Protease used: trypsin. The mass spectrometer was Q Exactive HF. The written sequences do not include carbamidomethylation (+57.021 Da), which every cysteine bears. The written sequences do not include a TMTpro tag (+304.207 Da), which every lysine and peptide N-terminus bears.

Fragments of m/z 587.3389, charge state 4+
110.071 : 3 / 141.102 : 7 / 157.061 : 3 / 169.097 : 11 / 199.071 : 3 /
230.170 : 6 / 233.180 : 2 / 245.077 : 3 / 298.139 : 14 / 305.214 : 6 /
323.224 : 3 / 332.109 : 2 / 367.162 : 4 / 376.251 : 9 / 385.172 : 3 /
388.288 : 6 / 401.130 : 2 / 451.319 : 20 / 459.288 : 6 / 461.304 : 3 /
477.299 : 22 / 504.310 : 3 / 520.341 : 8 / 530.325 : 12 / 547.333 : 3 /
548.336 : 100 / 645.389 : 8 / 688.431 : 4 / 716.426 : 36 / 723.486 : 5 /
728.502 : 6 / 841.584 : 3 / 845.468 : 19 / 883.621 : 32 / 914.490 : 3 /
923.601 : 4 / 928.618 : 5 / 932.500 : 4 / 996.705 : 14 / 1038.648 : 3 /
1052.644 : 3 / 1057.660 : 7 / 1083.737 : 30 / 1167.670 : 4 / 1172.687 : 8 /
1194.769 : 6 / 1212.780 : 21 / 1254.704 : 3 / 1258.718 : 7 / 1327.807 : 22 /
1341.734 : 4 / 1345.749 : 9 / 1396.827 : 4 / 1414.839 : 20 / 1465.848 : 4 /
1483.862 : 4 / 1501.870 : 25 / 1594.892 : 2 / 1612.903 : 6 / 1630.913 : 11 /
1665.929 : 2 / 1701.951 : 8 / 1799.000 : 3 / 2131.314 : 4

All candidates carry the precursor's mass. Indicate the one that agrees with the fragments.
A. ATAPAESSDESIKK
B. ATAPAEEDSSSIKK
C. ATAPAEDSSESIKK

Answer: A (ATAPAESSDESIKK).

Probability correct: 99%
Labelled peaks: 451.32 [y1] | 883.62 [y2] | 996.71 [y3] | 1083.74 [y4] | 1212.78 [y5] | 1327.81 [y6] | 1414.84 [y7] | 1501.87 [y8] | 1630.91 [y9] | 1701.95 [y10] | 1799.00 [y11] | 376.25 [b1] | 477.30 [b2] | 548.34 [b3] | 645.39 [b4] | 716.43 [b5] | 845.47 [b6] | 932.50 [b7] | 1194.77 [y5-18] | 1396.83 [y7-18] | 1483.86 [y8-18] | 1612.90 [y9-18] | 459.29 [b2-18] | 530.33 [b3-18] | 914.49 [b7-18] | 520.34 [a3] | 688.43 [a5] | 141.10 [internal AP-28] | 169.10 [internal AP] | 245.08 [internal DE] | 298.14 [internal PAE] | 332.11 [internal SDE] | 385.17 [internal PAES] | 305.21 [cleaved tag]